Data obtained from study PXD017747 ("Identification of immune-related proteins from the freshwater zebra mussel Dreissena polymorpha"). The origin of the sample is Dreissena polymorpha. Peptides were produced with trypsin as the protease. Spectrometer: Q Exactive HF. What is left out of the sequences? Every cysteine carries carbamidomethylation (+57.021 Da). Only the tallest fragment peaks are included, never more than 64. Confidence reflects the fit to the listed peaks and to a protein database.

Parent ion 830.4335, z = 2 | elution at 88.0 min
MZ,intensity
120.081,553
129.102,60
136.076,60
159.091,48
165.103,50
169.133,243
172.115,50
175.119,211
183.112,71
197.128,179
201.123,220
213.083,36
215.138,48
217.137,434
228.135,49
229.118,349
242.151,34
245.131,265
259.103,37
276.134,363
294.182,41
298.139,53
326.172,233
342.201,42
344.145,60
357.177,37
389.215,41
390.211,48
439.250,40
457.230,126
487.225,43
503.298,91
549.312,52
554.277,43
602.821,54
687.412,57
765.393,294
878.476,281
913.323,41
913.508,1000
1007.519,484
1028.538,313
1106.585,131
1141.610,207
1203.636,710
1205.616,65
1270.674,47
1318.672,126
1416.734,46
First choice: LDLDPVEISENIFR - 99%
Mods: none | Mass error: +0.5 ppm | Share of listed intensity explained: 54% | Bonds covered: 9 of 13 | Protein match: Transaldolase (DPMN_053772, A0A9D4HP54) | Protein positions: 281-294 | Organism: Dreissena polymorpha
Assigned peaks: 120.081 is imm F, 169.133 is int. PV-CO, 175.119 is y1+, 197.128 is int. PV, 201.123 is a2+, 228.135 is int. NI, 229.118 is b2+, 326.172 is int. LDP, 342.201 is b3+, 344.145 is int. DLD, 357.177 is int. ENI, 457.230 is b4+, 549.312 is y4+, 554.277 is b5+, 765.393 is y6+, 878.476 is y7+, 1007.519 is y8+, 1106.585 is y9+, 1203.636 is y10+, 1318.672 is y11+